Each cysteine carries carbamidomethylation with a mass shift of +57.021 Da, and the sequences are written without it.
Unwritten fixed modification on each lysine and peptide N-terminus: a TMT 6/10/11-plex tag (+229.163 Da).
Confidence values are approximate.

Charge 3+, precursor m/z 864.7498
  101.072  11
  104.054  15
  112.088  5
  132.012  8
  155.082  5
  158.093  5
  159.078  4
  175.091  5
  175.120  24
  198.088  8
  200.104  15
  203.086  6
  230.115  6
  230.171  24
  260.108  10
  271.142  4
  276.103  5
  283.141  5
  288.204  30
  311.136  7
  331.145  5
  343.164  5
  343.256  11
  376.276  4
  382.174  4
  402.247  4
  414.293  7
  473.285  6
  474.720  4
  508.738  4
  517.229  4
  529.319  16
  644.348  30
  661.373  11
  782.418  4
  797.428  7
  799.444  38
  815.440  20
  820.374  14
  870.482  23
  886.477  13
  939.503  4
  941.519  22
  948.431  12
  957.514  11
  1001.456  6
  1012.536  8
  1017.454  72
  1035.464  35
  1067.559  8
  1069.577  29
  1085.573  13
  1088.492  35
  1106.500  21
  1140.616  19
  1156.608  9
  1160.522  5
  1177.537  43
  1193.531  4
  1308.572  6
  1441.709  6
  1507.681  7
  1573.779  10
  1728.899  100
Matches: no confident match
Measured neutral mass: 2591.228 Da

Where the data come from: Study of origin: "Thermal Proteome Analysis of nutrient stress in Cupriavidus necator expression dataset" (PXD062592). Sample from Cupriavidus necator H16. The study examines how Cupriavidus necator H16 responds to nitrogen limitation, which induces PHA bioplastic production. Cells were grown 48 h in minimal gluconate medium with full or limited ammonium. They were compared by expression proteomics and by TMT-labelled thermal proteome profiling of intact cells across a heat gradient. The sample: strain: H16; material: cells. Enzyme: trypsin. The instrument in this experiment was Q Exactive. Fragment m/z values are singly charged equivalents where a charge could be assigned, and as recorded otherwise.